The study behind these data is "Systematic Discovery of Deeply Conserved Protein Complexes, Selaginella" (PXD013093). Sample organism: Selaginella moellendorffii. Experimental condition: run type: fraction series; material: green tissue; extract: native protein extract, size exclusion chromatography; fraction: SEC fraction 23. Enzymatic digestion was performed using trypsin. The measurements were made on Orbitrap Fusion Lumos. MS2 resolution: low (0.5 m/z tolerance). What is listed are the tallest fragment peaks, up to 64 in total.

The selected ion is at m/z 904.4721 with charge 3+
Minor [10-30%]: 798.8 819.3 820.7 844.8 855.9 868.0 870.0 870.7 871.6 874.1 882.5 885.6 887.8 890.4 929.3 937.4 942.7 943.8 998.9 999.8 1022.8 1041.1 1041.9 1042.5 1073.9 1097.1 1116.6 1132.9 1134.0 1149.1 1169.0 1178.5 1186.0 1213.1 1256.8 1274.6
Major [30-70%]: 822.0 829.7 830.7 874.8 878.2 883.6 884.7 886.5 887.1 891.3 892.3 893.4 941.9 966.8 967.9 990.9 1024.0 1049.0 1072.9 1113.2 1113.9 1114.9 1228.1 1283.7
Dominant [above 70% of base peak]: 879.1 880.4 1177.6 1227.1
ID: TTNRDELLEIANDLFHNVEAGVLK 99%
Modifications: none | Formula: C118H191N33O40 | Theoretical neutral mass: 2710.3926 Da | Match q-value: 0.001 | Order not fixed by the main ion series: T1-L7, N12-L14, N17-E19, G21-K24
Annotated peaks: 820.7 is y15 2+ | 829.7 is y8 | 941.9 is y17 2+ | 943.8 is b8 | 966.8 is y9 | 1072.9 is b9 | 1073.9 is b9 isotope | 1113.2 is b19 2+ | 1113.9 is y10 | 1114.9 is y10 isotope | 1149.1 is b20 2+ | 1186.0 is b10 | 1256.8 is b11